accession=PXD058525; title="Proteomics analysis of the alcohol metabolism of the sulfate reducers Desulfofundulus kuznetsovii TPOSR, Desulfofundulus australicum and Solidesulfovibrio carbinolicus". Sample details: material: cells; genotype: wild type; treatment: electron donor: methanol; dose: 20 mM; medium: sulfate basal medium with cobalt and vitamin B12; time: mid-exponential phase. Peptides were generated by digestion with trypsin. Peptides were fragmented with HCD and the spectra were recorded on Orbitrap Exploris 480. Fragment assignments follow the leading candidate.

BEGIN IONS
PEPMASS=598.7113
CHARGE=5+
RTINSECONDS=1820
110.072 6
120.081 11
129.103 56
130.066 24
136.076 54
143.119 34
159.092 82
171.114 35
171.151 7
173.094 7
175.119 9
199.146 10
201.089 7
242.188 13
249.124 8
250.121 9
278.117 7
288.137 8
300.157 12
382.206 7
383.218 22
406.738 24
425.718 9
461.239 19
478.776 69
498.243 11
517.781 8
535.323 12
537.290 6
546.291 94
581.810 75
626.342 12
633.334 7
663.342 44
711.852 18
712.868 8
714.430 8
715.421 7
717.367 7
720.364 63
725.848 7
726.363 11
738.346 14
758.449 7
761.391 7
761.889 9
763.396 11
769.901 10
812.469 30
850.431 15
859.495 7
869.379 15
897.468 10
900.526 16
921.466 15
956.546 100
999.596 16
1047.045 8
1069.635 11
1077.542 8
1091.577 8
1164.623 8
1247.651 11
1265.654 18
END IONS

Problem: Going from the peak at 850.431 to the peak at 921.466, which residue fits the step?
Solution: The gap equals 71.035 and corresponds to alanine (A), which has a residue mass of 71.037.

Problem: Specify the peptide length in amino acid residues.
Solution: Its length is 27 residues.

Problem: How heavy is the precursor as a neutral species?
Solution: A neutral mass of 2988.520 Da follows from (m/z − 1.00728) × 5.

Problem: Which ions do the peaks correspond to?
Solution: 175.12 = y1 +R, 383.22 = y3 +HA, 498.24 = y4 +D, 626.34 = y5 +K, 763.40 = y6 +H, 382.21 = y6^2, 850.43 = y7 +S, 425.72 = y7^2, 921.47 = y8 +A, 461.24 = y8^2, 517.78 = y9^2 +L, 1091.58 = y10 +G, 546.29 = y10^2, 581.81 = y11^2 +A, 663.34 = y12^2 +Y, 720.36 = y13^2 +N, 769.90 = y14^2 +V, 1047.05 = y19^2, 897.47 = y24^3, 171.11 = b2 +VA, 300.16 = b3 +E, 1164.62 = b11, 1265.65 = b12 +T, 633.33 = b12^2, 726.36 = b13^2 +W, 537.29 = y10-18^2, 711.85 = y13-17^2, 761.39 = y14-17^2, 1247.65 = b12-18, 717.37 = b13-18^2, 143.12 = a2, 173.09 = int(AE-28), 201.09 = int(AE), 250.12 = int(NY-28), 278.12 = int(NY), 288.14 = int(TW), 110.07 = imm. H, 120.08 = imm. F, 136.08 = imm. Y, 159.09 = imm. W, 761.89 = y14-17^2 13C

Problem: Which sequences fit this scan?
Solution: {"VAEFLEAHPAVTWVNYAGLASHKDHAR": "high"}
Further peaks fit a co-eluting peptide: KLPTLDILER, charge 2, m/z 599.37; its peaks: 242.19 = b2, 758.45 = y6, 859.50 = y7, 956.55 = y8, 1069.64 = y9